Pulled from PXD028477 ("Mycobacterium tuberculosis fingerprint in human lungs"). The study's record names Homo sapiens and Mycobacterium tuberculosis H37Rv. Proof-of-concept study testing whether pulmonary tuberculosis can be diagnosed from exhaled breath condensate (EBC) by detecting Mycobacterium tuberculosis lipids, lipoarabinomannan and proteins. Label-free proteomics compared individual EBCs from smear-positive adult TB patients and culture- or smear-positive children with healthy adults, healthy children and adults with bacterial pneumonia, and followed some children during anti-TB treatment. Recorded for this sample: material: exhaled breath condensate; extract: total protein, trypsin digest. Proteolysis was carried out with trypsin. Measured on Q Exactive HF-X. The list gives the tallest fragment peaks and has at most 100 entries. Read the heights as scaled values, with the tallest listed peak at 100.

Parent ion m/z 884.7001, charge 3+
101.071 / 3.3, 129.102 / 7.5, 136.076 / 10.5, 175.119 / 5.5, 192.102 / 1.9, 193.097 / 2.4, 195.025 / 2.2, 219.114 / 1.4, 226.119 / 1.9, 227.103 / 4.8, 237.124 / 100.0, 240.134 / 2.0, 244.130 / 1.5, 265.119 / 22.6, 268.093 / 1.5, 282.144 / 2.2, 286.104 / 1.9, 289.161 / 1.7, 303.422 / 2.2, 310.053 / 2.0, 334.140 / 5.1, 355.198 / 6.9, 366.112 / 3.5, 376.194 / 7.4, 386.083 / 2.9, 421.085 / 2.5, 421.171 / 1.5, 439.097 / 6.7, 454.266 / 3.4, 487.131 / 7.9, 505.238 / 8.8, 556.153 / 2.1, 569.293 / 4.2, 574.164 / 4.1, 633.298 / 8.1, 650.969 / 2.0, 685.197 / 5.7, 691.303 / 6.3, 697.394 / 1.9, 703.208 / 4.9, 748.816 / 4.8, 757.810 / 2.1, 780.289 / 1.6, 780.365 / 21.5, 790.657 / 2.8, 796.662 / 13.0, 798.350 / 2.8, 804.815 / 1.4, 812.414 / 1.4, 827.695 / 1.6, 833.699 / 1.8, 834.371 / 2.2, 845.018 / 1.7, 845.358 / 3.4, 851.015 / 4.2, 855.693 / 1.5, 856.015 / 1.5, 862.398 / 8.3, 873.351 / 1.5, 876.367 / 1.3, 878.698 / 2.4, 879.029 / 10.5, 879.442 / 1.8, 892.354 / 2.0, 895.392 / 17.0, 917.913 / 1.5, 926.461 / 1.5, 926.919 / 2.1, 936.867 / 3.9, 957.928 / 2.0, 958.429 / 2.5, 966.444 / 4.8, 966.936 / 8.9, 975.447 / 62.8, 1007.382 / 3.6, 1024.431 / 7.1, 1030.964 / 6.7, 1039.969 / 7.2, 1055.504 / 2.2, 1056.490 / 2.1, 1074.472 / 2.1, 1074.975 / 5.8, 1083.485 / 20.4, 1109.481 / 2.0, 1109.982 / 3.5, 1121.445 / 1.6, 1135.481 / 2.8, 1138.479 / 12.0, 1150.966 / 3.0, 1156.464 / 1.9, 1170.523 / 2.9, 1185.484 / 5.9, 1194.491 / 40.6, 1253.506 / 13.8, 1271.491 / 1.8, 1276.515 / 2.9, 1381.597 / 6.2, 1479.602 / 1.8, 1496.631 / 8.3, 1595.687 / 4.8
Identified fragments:
- 175.119: y1 +R
- 289.161: y2 +N
- 376.194: y3 +S
- 505.238: y4 +E
- 633.298: y5 +Q
- 780.365: y6 +F
- 895.392: y7 +D
- 1024.431: y8 +E
- 1138.479: y9 +N
- 1253.506: y10 +D
- 1381.597: y11 +K
- 691.303: y11^2
- 1496.631: y12 +D
- 748.816: y12^2
- 1595.687: y13 +V
- 798.350: y13^2
- 862.398: y14^2 +K
- 926.919: y15^2 +E
- 975.447: y16^2 +P
- 1039.969: y17^2 +E
- 1083.485: y18^2 +S
- 1194.491: y19^2 +C[Cysteinyl]
- 796.662: y19^3
- 851.015: y20^3 +Y
- 265.119: b2 +TY
- 487.131: b3 +C[Cysteinyl]
- 574.164: b4 +S
- 703.208: b5 +E
- 1156.464: b9
- 1271.491: b10 +D
- 757.810: b12^2 +KD
- 936.867: b15^2 +NED
- 1121.445: y9-17
- 1479.602: y12-17
- 917.913: y15-18^2
- 966.444: y16-18^2
- 966.936: y16-17^2
- 1030.964: y17-18^2
- 1074.472: y18-18^2
- 1074.975: y18-17^2
- 1185.484: y19-18^2
- 556.153: b4-18
- 685.197: b5-18
- 237.124: a2
- 878.698: parent-18^3
- 879.029: parent-17^3
- 227.103: EP internal
- 244.130: DK internal
- 310.053: C[Cysteinyl]S internal
- 355.198: PEK internal
- 386.083: YC[Cysteinyl] internal
- 421.085: C[Cysteinyl]SE-18 internal
- 439.097: C[Cysteinyl]SE internal
- 454.266: PEKV internal
- 569.293: PEKVD internal
- 101.071: imm(Q)
- 136.076: imm(Y)
Top hit: TYC[Cysteinyl]SEPEKVDKDNEDFQESNR, very likely
PTMs: cysteinylation on C3
Precursor error: +1.2 ppm
Matched intensity: 85%
Bond coverage: 20 of 20
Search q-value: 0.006
Organism: Homo sapiens
Neutral mass: 2651.078 Da
Stretches of unproven order: none